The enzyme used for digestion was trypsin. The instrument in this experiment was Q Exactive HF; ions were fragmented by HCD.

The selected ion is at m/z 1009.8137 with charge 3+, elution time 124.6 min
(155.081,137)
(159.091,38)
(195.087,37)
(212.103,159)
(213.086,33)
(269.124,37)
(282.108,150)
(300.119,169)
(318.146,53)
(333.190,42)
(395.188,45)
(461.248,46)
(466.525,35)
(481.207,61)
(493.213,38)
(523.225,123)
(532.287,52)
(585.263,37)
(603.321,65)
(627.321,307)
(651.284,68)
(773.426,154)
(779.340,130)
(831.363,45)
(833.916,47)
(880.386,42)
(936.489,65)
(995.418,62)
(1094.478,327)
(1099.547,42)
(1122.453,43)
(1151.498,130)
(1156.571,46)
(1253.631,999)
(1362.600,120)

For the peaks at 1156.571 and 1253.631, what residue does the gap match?
Subtraction gives 97.060, which matches the residue mass of proline (P) (97.053).

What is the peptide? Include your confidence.
GHDNVQGATDVGPNPDSLPGYYGLAAGAWK, very high, 99%

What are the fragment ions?
155.081 [int GP] | 159.091 [Imm-W] | 195.087 [b2] | 212.103 [int PN] | 213.086 [int PD] | 269.124 [int GPN] | 282.108 [int PDS-H2O] | 300.119 [int PDS] | 318.146 [int PGY] | 333.190 [y2] | 461.248 [y4] | 481.207 [int PGYY] | 523.225 [b5] | 532.287 [y5] | 603.321 [y6] | 627.321 [y12²⁺] | 651.284 [b6] | 773.426 [y8] | 779.340 [b8] | 831.363 [b17²⁺] | 880.386 [b9] | 936.489 [y9] | 995.418 [b10] | 1094.478 [b11] | 1099.547 [y10] | 1151.498 [b12] | 1156.571 [y11] | 1253.631 [y12] | 1362.600 [b14]

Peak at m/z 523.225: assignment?
The ion observed at m/z 523.225 is b5. It represents the first 5 residues (GHDNV), charge 1+.

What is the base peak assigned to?
You are looking at y12 at m/z 1253.631, which corresponds to the last 12 residues (PGYYGLAAGAWK), charge 1+.

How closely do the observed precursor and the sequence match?
The mass error is +1.1 ppm, as the calculated m/z is 1009.8126.